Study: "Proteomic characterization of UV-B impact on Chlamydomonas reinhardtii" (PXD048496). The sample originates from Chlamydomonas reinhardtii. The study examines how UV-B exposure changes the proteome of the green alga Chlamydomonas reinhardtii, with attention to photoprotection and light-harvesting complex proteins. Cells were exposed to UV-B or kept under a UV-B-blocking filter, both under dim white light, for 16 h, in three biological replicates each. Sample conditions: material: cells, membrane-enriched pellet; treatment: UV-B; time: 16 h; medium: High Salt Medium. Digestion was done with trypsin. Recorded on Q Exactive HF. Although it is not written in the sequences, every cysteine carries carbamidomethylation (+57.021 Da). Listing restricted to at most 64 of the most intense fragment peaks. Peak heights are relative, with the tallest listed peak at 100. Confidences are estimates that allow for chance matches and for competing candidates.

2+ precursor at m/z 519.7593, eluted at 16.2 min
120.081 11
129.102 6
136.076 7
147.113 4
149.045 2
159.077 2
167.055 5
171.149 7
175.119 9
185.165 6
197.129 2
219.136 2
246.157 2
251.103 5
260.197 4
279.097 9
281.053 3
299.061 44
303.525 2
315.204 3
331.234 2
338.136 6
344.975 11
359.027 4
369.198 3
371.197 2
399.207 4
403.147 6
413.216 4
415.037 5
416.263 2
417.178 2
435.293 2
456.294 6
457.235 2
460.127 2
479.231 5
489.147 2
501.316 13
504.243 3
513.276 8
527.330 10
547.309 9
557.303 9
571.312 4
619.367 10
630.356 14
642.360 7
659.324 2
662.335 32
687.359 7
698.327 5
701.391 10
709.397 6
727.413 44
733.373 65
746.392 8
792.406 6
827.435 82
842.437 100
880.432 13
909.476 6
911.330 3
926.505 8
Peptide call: ASFADSEALK
Est. probability: 99%
PTMs: none | Calculated monoisotopic mass: 1037.5029 Da | Explained intensity: 20% | Bond coverage: 7 of 9 | Species: Chlamydomonas reinhardtii | Order taken from the database: A1-S2, S6-E7
Labelled peaks: 120.08 [Imm-F]; 129.10 [y1-H2O]; 147.11 [y1]; 159.08 [b2]; 260.20 [y2]; 331.23 [y3]; 403.15 [internal ADSE]; 547.31 [y5]; 662.34 [y6]; 733.37 [y7]